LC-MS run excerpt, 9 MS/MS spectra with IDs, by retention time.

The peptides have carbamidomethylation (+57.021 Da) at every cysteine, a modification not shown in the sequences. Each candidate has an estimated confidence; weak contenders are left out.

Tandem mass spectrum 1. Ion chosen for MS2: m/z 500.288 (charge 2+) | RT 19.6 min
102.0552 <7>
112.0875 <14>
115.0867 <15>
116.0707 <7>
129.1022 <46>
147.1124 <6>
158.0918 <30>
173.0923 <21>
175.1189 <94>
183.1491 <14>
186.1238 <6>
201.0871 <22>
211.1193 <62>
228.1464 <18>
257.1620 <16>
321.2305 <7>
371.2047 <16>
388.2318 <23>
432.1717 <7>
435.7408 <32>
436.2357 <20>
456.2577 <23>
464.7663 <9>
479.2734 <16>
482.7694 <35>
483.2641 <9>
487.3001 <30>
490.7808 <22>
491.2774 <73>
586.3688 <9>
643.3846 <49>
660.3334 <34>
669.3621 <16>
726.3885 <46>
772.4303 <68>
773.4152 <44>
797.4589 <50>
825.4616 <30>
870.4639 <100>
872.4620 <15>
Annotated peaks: y1 at 175.12 | y4 at 388.23 | y5 at 487.30 | y6 at 586.37 | y7 at 643.38 | y8 at 772.43 | y9^2 at 464.77 | b2 at 228.15 | b7 at 669.36 | b8 at 726.39 | b9 at 825.46 | y1-NH3 at 158.09 | y2-NH3 at 257.16 | y4-NH3 at 371.20 | y9-NH3^2 at 456.26 | b2-NH3 at 211.12 | a9 at 797.46 | precursor-H2O^2 at 491.28 | imm E at 102.06 | imm R-NH3 at 112.09
Putative peptide: AREGVVGGVR
Est. probability: 0.99
Explained intensity: 59% | Protein's organism: Toxoplasma gondii

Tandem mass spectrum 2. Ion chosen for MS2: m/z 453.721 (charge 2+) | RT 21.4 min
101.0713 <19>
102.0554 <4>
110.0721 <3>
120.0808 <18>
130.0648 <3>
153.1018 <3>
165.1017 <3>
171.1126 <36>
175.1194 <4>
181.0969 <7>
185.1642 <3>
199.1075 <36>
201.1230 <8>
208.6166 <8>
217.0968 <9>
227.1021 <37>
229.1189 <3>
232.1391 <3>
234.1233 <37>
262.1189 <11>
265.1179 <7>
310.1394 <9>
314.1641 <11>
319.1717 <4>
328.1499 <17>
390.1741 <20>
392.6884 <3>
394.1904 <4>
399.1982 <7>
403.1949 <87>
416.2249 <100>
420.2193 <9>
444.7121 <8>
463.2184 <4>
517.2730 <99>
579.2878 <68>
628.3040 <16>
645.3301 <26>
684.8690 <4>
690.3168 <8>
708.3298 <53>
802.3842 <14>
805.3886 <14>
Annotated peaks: y1 at 175.12 | y2 at 232.14 | y3 at 319.17 | y4 at 416.22 | y4^2 at 208.62 | y5 at 579.29 | y6 at 708.33 | y7 at 805.39 | y7^2 at 403.19 | b2 at 199.11 | b3 at 328.15 | y4-NH3 at 399.20 | y6-H2O at 690.32 | y7-H2O^2 at 394.19 | b2-H2O at 181.10 | b3-H2O at 310.14 | a2 at 171.11 | precursor-H2O^2 at 444.71 | internal PE at 227.10 | imm E at 102.06
Putative peptide: TPEYPSGR
Est. probability: 0.90
Explained intensity: 61%
Probably co-isolated: NFQPSTGR, 2+, precursor 453.72. Ions: b2 at 262.12 | b3 at 390.17 | y4 at 420.22 | y5 at 517.27 | y6 at 645.33

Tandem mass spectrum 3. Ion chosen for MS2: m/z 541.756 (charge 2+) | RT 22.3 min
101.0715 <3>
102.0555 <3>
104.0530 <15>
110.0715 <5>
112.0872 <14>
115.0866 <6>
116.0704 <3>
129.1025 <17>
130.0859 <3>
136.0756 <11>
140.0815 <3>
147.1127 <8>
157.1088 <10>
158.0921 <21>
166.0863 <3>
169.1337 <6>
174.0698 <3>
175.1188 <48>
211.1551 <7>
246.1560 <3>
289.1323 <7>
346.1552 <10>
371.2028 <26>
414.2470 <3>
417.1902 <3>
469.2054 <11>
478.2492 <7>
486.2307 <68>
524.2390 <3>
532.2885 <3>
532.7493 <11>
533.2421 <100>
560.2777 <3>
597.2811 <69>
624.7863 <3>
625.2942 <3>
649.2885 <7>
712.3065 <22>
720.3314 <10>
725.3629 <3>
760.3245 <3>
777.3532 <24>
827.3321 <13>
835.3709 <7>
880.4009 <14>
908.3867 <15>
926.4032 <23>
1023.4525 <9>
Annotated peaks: y1 at 175.12 | y5 at 597.28 | y6 at 712.31 | y7 at 827.33 | y8 at 926.40 | b3 at 371.20 | b4 at 486.23 | b5 at 649.29 | b6 at 720.33 | b7 at 777.35 | b8 at 908.39 | y1-H2O at 157.11 | y1-NH3 at 158.09 | y2-NH3 at 289.13 | y3-NH3 at 346.16 | y4-NH3 at 417.19 | b4-NH3 at 469.21 | b7-NH3 at 760.32 | a8 at 880.40 | precursor-H2O^2 at 532.75 | precursor-NH3^2 at 533.24 | imm M at 104.05 | imm R-NH3 at 112.09 | imm Y at 136.08
Putative peptide: RVDDYAGMR
Est. probability: 0.99
Explained intensity: 83% | Protein's organism: Toxoplasma gondii

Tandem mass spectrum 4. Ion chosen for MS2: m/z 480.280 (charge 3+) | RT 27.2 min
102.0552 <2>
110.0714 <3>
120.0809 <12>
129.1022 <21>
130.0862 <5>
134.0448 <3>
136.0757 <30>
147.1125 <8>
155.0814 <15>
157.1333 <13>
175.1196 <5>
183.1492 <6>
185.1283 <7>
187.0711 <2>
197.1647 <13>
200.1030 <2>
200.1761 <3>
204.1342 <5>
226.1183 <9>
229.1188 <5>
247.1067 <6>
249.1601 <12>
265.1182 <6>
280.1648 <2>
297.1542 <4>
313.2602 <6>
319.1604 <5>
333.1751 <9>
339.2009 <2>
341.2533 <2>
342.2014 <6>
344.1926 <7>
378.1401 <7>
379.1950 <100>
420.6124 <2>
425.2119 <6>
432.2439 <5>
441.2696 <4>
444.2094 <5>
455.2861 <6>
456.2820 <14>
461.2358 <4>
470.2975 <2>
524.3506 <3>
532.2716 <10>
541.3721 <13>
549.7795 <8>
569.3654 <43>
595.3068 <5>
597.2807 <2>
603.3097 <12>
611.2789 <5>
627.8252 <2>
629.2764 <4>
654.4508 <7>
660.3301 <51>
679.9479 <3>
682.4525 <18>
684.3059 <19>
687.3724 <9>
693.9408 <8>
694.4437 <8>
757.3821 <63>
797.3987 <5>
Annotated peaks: y1 at 147.11 | y3 at 333.18 | y4 at 461.24 | y5 at 532.27 | y6 at 603.31 | y7 at 660.33 | y8 at 757.38 | y8^2 at 379.20 | b4 at 456.28 | b5 at 569.37 | b6 at 682.45 | y1-H2O at 129.10 | y1-NH3 at 130.09 | y4-NH3 at 444.21 | b3-H2O at 339.20 | a2 at 200.18 | a5 at 541.37 | a6 at 654.45 | internal PG at 155.08 | internal GE at 187.07 | internal AQ at 200.10 | internal PGA at 226.12 | internal VE at 229.12 | internal PGAA at 297.15 | internal EVL at 342.20 | internal PGAAQ at 425.21 | internal VEVL at 441.27 | internal EVLL at 455.29 | imm E at 102.06
Putative peptide: KVEVLLPGAAQGEK
Est. probability: 0.99
Explained intensity: 65% | Protein's organism: Toxoplasma gondii

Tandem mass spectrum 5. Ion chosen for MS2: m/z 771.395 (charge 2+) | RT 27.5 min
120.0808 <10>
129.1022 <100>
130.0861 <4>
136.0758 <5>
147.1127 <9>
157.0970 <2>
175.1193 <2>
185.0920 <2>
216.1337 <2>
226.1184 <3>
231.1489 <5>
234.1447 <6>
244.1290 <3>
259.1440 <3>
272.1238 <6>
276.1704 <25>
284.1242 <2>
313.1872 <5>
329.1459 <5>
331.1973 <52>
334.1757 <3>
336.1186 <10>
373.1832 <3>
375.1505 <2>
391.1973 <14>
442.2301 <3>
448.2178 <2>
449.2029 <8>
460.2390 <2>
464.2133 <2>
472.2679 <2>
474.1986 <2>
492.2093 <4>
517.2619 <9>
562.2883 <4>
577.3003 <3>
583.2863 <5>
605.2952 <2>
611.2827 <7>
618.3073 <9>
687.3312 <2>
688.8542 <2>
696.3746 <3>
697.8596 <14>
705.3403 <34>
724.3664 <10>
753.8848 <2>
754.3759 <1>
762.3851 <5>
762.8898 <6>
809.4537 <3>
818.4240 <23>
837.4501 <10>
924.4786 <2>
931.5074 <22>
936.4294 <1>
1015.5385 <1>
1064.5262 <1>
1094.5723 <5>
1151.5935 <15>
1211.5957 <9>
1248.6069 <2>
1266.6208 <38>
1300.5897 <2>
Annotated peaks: y1 at 147.11 | y2 at 234.14 | y3 at 331.20 | y4 at 460.24 | y5 at 517.26 | y6 at 618.31 | y7 at 705.34 | y8 at 818.42 | y9 at 931.51 | y10 at 1094.57 | y11 at 1151.59 | y12 at 1266.62 | y13^2 at 697.86 | b2 at 276.17 | b3 at 391.20 | b4 at 448.22 | b5 at 611.28 | b6 at 724.37 | b7 at 837.45 | b8 at 924.48 | b11 at 1211.60 | y1-H2O at 129.10 | y1-NH3 at 130.09 | y2-H2O at 216.13 | y3-H2O at 313.19 | y4-H2O at 442.23 | y7-H2O at 687.33 | y12-H2O at 1248.61 | y13-H2O^2 at 688.85 | b2-NH3 at 259.14 | b3-H2O at 373.18 | a5 at 583.29 | a6 at 696.37 | a7 at 809.45 | precursor-H2O^2 at 762.39 | internal PS-CO at 157.10 | internal PS at 185.09 | internal KD at 244.13 | internal GEP at 284.12 | internal GYL at 334.18 | internal DGY at 336.12 | internal STGE at 375.15 | internal DGYL at 449.20 | internal KDGY at 464.21 | imm F at 120.08 | imm Y at 136.08 | precursor-H2O^2 isotope at 762.89
Putative peptide: FKDGYLISTGEPSK
Est. probability: 0.99
Explained intensity: 92%

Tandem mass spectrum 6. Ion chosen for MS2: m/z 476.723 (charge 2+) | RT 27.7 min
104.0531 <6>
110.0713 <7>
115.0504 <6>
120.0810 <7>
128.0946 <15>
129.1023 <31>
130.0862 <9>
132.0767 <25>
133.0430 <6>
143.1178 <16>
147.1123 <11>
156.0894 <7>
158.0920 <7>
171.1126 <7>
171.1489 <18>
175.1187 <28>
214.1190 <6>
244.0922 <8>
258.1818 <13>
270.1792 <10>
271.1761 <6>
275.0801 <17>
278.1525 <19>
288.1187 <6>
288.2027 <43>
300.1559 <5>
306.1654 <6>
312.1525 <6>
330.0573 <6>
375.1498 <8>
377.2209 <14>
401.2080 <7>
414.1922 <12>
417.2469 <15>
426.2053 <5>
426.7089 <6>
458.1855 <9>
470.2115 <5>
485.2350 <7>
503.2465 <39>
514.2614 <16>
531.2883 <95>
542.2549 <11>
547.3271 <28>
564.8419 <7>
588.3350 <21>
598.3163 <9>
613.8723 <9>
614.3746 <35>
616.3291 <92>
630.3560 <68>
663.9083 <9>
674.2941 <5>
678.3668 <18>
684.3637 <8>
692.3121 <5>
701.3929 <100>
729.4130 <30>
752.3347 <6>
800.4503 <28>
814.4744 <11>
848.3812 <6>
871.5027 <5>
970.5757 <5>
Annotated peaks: y1 at 147.11 | y2 at 278.15 | y3 at 377.22 | y5 at 547.33 | y6 at 678.37 | b2 at 275.08 | y1-H2O at 129.10 | y1-NH3 at 130.09 | imm M at 104.05 | imm C(cam) at 133.04
Putative peptide: NCMGIVMK
Est. probability: 0.90
Explained intensity: 14% | Protein's organism: Toxoplasma gondii
Probably co-isolated: KSTGEILAVNEIR, 3+, precursor 477.27. Ions: y1 at 175.12 | y2 at 288.20 | y3 at 417.25 | b5 at 503.25 | y4 at 531.29 | b6 at 616.33 | y5 at 630.36 | y6 at 701.39 | b7 at 729.41 | b8 at 800.45 | y7 at 814.47

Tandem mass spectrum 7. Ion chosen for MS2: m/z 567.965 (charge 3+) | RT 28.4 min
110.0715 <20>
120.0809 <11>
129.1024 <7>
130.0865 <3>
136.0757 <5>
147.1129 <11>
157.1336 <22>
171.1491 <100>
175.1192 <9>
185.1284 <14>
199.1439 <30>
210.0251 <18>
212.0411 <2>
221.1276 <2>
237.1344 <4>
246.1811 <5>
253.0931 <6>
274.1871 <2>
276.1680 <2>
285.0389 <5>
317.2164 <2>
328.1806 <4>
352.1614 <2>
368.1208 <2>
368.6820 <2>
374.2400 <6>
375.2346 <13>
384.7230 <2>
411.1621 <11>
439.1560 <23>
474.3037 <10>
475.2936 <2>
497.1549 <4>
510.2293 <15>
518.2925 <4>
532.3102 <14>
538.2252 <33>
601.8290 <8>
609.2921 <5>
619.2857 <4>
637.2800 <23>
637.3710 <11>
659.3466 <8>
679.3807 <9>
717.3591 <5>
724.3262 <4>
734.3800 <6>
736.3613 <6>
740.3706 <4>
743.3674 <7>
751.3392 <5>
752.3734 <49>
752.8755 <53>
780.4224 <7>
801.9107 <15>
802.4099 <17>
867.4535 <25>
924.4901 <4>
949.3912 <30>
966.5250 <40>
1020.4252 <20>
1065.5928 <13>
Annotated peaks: y1 at 147.11 | y2 at 246.18 | y3 at 317.22 | y4 at 374.24 | y5 at 475.29 | y6 at 532.31 | y7 at 679.38 | y8 at 780.42 | y9 at 867.45 | y10 at 966.53 | y11 at 1065.59 | y12^2 at 601.83 | y13^2 at 659.35 | y15^2 at 752.37 | y16^2 at 801.91 | b2 at 199.14 | b7 at 736.36 | b7^2 at 368.68 | y1-H2O at 129.10 | y1-NH3 at 130.09 | y15-H2O^2 at 743.37 | b6-H2O at 619.29 | a2 at 171.15 | internal HV at 237.13 | internal DH at 253.09 | internal DHV at 352.16 | internal DDH at 368.12 | internal ADDH at 439.16 | imm H at 110.07 | imm F at 120.08 | y15^2 isotope at 752.88 | y16^2 isotope at 802.41
Putative peptide: VVADDHVVSTFGTGAVK
Est. probability: 0.99
Explained intensity: 63%

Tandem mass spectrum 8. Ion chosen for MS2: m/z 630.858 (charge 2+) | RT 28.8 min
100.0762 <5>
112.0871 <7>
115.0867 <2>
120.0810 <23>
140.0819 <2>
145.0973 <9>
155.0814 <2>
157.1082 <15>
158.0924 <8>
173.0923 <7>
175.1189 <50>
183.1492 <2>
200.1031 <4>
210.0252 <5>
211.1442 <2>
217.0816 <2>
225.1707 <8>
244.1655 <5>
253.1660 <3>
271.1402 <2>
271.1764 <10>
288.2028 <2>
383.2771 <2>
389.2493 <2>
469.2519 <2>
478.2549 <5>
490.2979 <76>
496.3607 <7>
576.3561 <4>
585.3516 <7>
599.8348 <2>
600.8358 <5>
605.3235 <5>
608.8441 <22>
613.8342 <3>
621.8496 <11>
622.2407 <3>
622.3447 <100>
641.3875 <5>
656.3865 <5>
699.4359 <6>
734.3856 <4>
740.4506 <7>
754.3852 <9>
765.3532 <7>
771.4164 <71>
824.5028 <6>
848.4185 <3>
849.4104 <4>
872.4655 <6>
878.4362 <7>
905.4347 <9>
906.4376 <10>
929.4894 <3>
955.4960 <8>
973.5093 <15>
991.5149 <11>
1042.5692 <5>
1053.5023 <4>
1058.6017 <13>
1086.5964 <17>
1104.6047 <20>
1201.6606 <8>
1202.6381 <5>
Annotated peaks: y1 at 175.12 | y2 at 288.20 | y3 at 389.25 | y4 at 490.30 | y5 at 605.32 | y6 at 765.35 | y7 at 878.44 | y8 at 991.51 | y9 at 1104.60 | b3 at 383.28 | b4 at 496.36 | b5 at 656.39 | b6 at 771.42 | b7 at 872.47 | b8 at 973.51 | b9 at 1086.60 | y1-H2O at 157.11 | y1-NH3 at 158.09 | y2-NH3 at 271.18 | b2-NH3 at 253.17 | b6-NH3 at 754.39 | b8-H2O at 955.50 | b8-H2O^2 at 478.25 | a9 at 1058.60 | precursor-H2O^2 at 621.85 | precursor-NH3^2 at 622.34 | internal DT at 217.08 | imm R-NH3 at 112.09
Putative peptide: RLLLCDTTLR
Est. probability: 0.99
Explained intensity: 70% | Protein's organism: Toxoplasma gondii

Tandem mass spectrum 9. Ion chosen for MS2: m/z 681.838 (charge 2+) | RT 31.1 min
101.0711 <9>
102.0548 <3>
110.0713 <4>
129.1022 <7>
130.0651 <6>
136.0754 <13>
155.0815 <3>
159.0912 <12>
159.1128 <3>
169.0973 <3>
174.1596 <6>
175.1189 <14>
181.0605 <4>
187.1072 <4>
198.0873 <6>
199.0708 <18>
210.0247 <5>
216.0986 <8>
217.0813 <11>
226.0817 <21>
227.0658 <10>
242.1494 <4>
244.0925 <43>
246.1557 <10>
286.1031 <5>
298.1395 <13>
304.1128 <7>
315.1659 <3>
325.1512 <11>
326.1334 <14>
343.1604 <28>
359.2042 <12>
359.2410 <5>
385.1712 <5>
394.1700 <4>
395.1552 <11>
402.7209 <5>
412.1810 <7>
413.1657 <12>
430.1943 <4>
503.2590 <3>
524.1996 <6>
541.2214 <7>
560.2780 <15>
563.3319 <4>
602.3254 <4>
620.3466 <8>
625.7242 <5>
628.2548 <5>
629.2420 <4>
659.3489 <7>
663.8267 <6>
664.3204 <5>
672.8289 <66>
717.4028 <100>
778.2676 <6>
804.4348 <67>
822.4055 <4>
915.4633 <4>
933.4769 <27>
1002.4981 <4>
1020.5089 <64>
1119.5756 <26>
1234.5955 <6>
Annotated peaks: y1 at 175.12 | y2 at 246.16 | y3 at 359.24 | y5 at 563.33 | y6 at 620.35 | y7 at 717.40 | y7^2 at 359.20 | y8 at 804.43 | y8^2 at 402.72 | y9 at 933.48 | y10 at 1020.51 | y11 at 1119.58 | y12 at 1234.60 | b2 at 244.09 | b3 at 343.16 | b4 at 430.19 | y9-H2O at 915.46 | y10-H2O at 1002.50 | b2-H2O at 226.08 | b2-NH3 at 227.07 | b3-H2O at 325.15 | b3-NH3 at 326.13 | b4-H2O at 412.18 | b4-NH3 at 413.17 | b5-H2O at 541.22 | b6-H2O at 628.25 | b6-NH3 at 629.24 | a1 at 101.07 | a2 at 216.10 | a3 at 315.17 | precursor-H2O^2 at 672.83 | internal PG at 155.08 | internal VS-CO at 159.11 | internal VS-H2O at 169.10 | internal VS at 187.11 | internal SE-H2O at 199.07 | internal SE at 217.08 | internal SES-H2O at 286.10 | internal SES at 304.11 | imm E at 102.05
Putative peptide: QDVSESPGGFLAR
Est. probability: 0.99
Explained intensity: 80% | Protein's organism: Toxoplasma gondii

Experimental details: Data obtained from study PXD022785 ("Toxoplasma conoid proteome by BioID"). The biological source of the sample is Toxoplasma gondii RH. The study sought to identify conoid-associated proteins in Toxoplasma gondii tachyzoites by proximity biotinylation (BioID). Three apical bait proteins (SAS6L, RNG2, MORN3) were fused to the biotin ligase BirA*, and streptavidin-enriched proteins were compared with those from the untagged parental line by label-free spectral counting. Experimental condition: strain: RH Δku80 TATi; material: tachyzoites; treatment: biotin; dose: 150 µM; time: 24 h; medium: ED1 medium in human foreskin fibroblasts; extract: streptavidin pulldown. The protease used was trypsin. Acquisition was done on Q Exactive.